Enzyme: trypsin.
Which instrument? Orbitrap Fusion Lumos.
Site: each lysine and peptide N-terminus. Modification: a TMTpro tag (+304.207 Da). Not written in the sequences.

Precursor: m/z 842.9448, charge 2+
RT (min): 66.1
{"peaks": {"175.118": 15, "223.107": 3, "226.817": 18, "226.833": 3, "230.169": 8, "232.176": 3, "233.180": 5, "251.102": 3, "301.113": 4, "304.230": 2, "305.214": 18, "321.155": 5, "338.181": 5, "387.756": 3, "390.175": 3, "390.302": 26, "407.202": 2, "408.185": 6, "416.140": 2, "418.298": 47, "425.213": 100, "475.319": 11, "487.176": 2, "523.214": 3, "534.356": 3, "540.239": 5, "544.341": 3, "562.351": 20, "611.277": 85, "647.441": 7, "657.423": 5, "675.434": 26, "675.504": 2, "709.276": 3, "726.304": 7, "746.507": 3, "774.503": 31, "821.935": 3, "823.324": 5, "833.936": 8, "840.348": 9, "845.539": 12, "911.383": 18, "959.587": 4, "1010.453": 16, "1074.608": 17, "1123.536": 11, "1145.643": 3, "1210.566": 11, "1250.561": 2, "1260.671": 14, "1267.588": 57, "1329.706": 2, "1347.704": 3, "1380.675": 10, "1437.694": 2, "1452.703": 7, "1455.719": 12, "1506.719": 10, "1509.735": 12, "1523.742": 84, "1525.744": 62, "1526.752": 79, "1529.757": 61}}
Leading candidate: IGSLVANDADSYR [firm]
Elemental formula: C66[13C]7H118N18[15N]2O25
Calculated mass: 1683.8753 Da
Measured neutral mass: 1683.875 Da
Peaks accounted for:
175.118  y1
338.181  y2
425.213  y3
540.239  y4
611.277  y5
726.304  y6
840.348  y7
911.383  y8
1010.453  y9
1123.536  y10
1210.566  y11
1267.588  y12
418.298  b1
475.319  b2
562.351  b3
675.434  b4
774.503  b5
845.539  b6
959.587  b7
1074.608  b8
1145.643  b9
1260.671  b10
1347.704  b11
321.155  y2-NH3
407.202  y3-H2O
408.185  y3-NH3
523.214  y4-NH3
709.276  y6-NH3
823.324  y7-NH3
1250.561  y12-NH3
544.341  b3-H2O
657.423  b4-H2O
390.302  a1
534.356  a3
647.441  a4
746.507  a5
833.936  precursor-H2O^2
223.107  internal-SY-CO
251.102  internal-SY
301.113  internal-AND
416.140  internal-NDAD
305.214  intact tag